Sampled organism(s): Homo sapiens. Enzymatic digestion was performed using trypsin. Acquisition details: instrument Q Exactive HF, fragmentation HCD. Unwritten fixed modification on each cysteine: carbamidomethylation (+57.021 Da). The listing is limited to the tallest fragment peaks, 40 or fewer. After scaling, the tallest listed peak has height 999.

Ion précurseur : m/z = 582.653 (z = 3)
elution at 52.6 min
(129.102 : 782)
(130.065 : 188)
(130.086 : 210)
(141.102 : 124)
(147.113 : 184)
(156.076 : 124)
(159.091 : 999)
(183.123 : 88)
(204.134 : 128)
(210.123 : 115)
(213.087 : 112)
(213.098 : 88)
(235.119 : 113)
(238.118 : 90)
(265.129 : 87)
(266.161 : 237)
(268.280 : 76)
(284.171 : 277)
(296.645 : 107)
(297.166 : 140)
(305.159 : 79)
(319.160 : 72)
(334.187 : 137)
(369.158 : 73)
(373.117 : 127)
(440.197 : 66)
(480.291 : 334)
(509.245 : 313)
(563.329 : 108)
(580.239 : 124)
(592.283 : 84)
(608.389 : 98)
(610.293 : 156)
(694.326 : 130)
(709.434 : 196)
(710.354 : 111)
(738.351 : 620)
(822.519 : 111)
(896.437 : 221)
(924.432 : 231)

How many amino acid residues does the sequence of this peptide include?
A total of 14 residues.

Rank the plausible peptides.
(+26)-RNPDTQWITKPVHK (0.90)

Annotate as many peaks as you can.
147.11 [y1+], 284.17 [y2+], 480.29 [y4+], 608.39 [y5+], 709.43 [y6+], 822.52 [y7+], 183.12 [b1+], 297.17 [b2+], 509.25 [b4+], 610.29 [b5+], 738.35 [b6+], 924.43 [b7+], 129.10 [y1-H2O+], 130.09 [y1-NH3+], 266.16 [y2-H2O+], 592.28 [b5-H2O+], 296.65 [b5-H2O++], 710.35 [a6+], 896.44 [a7+], 213.09 [int(PD)], 334.19 [int(PVH)], 159.09 [immonium W]

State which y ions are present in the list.
y1, y2, y4, y5, y6 and y7.